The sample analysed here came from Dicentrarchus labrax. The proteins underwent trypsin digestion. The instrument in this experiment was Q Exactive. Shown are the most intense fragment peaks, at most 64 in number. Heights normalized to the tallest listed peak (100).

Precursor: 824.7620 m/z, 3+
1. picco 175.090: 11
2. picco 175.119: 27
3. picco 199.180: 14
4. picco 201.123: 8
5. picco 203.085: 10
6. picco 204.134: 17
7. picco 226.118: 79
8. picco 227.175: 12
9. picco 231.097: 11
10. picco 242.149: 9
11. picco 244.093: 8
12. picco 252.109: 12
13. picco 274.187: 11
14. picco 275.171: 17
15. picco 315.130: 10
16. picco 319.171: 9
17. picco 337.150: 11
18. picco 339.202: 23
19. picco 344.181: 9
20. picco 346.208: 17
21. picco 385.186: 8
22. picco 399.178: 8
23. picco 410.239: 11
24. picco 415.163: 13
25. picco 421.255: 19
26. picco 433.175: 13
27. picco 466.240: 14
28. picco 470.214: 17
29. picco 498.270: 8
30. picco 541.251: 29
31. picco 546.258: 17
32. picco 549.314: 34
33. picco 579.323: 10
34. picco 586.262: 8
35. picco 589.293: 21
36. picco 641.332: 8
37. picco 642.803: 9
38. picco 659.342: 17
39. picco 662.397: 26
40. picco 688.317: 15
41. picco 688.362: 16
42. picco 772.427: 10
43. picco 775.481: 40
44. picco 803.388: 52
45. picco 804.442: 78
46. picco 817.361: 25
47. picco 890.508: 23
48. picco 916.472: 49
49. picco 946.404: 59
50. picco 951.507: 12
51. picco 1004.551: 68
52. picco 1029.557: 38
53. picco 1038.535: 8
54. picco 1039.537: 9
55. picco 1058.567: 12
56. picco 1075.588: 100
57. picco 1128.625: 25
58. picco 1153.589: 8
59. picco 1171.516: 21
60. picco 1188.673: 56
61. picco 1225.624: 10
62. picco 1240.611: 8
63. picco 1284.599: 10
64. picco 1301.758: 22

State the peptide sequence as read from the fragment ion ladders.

For precursor m/z 824.7620 and charge 3+: neutral mass 2471.264 Da.

y series | from C-terminus | start H2O + H+ (19.018):
y1 175.119: +156.101 = R
y2 274.187: +99.068 = V
y3 421.255: +147.068 = F
y4 549.314: +128.059 = Q
y5 662.397: +113.083 = L/I
y6 775.481: +113.084 = L/I
y7 890.508: +115.027 = D
y8 1004.551: +114.043 = N
y9 1075.588: +71.037 = A
y10 1188.673: +113.085 = L/I
y11 1301.758: +113.085 = L/I
Beyond the last y ion, up to the whole peptide (MH+): 1170.51 = a gap of unknown composition

The b ions, taken from the N-terminus, build up from a proton (1.007):
b? 252.109: +251.102 = a gap (could be H + N, in either order)
b? 399.178: +147.069 = F
b? 470.214: +71.036 = A
b? 541.251: +71.037 = A
b? 688.317: +147.066 = F
b? 817.361: +129.044 = E
b? 946.404: +129.043 = E
b? 1171.516: +225.112 = a gap (could be P + Q, in either order)
b? 1284.599: +113.083 = L/I

From these steps alone: [251.102]FAAFEE[225.112]LLANDLLQFVR. L stands for leucine or isoleucine, which have the same mass.

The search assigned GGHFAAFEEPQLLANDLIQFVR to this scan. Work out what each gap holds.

The gap of 251.102 is GGH, calculated 251.102.
The gap of 225.112 is PQ, calculated 225.111.
Total: 2471.260 Da calculated, 2471.264 Da from the precursor.

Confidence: confident
Fragment ions: {"175.119": "y1", "274.187": "y2", "421.255": "y3", "549.314": "y4", "662.397": "y5", "775.481": "y6", "890.508": "y7", "1004.551": "y8", "1075.588": "y9", "1188.673": "y10", "1301.758": "y11", "252.109": "b3", "399.178": "b4", "470.214": "b5", "541.251": "b6", "688.317": "b7", "817.361": "b8", "946.404": "b9", "1171.516": "b11", "586.262": "b11^2", "1284.599": "b12", "642.803": "b12^2", "1058.567": "y9-NH3", "199.180": "internal LL-CO", "226.118": "internal PQ", "227.175": "internal LL", "242.149": "internal QL", "339.202": "internal PQL"}